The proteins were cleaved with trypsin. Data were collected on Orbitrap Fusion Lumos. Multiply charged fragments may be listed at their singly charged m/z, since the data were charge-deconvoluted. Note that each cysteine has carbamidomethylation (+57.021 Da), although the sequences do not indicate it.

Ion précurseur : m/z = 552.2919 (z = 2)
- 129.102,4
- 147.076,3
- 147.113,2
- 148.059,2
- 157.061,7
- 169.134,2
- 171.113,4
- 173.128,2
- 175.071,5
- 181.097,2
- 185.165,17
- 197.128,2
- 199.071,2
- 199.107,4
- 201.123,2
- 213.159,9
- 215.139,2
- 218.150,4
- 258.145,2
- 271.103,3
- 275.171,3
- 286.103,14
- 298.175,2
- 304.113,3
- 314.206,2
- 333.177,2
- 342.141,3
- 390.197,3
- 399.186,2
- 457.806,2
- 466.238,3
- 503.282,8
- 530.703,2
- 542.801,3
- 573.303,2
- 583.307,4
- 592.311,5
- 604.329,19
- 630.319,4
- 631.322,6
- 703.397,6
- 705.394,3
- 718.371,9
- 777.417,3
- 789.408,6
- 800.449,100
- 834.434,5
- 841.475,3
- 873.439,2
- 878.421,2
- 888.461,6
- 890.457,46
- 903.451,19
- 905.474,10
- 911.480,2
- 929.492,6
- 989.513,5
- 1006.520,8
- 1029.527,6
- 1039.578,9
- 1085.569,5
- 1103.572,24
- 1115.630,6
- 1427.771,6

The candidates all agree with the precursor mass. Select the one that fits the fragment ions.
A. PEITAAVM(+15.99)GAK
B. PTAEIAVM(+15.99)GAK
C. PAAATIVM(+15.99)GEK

Choice B, PTAEIAVM(+15.99)GAK. Matched b and y ions by option: 6 for A, 11 for B and 3 for C.

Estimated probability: 99%
Identified fragments:
| m/z | ion |
|---|---|
| 1103.572 | p |
| 905.474 | y9 |
| 1006.520 | y10 |
| 592.311 | y6 |
| 834.434 | y8 |
| 171.113 | a2 |
| 583.307 | b6 |
| 129.102 | y1-H2O |
| 199.107 | b2 |
| 218.150 | y2 |
| 705.394 | y7 |
| 275.171 | y3 |
| 841.475 | y9-CH4SO |
| 399.186 | b4 |
| 147.113 | y1 |
| 181.097 | b2-H2O |
| 201.123 | y2-NH3 |
| 258.145 | y3-NH3 |